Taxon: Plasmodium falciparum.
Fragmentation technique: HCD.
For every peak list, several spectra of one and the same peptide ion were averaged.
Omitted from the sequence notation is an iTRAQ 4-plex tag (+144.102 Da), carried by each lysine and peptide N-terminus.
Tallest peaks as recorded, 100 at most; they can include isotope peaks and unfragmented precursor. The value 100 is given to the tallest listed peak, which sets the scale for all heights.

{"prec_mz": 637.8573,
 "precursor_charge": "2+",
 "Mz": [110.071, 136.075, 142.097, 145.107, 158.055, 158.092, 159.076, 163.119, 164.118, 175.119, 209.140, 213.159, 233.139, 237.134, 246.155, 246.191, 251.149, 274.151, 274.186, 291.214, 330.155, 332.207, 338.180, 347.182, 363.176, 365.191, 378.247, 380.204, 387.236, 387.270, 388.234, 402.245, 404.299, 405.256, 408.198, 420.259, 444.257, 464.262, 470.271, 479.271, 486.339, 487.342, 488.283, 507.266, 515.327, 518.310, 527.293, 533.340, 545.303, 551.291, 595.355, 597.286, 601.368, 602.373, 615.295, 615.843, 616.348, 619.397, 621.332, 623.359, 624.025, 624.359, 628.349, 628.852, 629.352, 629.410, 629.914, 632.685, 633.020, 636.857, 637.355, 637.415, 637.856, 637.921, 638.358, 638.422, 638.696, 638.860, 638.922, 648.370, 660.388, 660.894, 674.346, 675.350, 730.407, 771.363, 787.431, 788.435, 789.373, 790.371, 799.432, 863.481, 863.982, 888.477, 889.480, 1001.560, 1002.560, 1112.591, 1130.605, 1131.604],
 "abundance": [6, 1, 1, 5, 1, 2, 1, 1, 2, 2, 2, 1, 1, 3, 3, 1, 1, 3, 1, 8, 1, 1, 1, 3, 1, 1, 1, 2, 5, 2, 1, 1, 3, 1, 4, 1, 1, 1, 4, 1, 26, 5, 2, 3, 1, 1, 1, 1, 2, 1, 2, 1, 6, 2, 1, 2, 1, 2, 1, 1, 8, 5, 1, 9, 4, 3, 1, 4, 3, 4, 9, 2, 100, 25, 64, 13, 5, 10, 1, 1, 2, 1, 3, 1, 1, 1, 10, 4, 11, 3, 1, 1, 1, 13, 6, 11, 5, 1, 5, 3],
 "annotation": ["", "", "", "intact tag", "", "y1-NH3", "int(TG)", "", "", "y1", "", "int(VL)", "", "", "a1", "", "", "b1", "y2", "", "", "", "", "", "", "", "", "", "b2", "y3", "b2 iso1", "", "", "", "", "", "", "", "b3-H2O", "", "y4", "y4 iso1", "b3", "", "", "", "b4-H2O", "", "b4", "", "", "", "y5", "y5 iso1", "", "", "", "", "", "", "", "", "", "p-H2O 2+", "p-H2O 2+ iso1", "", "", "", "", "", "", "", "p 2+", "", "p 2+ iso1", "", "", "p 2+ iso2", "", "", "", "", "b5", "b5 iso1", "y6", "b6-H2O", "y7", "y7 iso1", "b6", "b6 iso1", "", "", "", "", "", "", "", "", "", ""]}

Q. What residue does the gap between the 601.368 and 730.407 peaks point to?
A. The residue matching the gap of 129.039 is glutamate (E), residue mass 129.043.

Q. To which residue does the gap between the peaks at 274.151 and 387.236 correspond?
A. Here the gap is 113.085, a match for leucine or isoleucine (L/I) with its residue mass of 113.084.

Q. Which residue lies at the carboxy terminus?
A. R = arginine.

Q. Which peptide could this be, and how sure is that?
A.
1) ELTGEDVLVR, 99%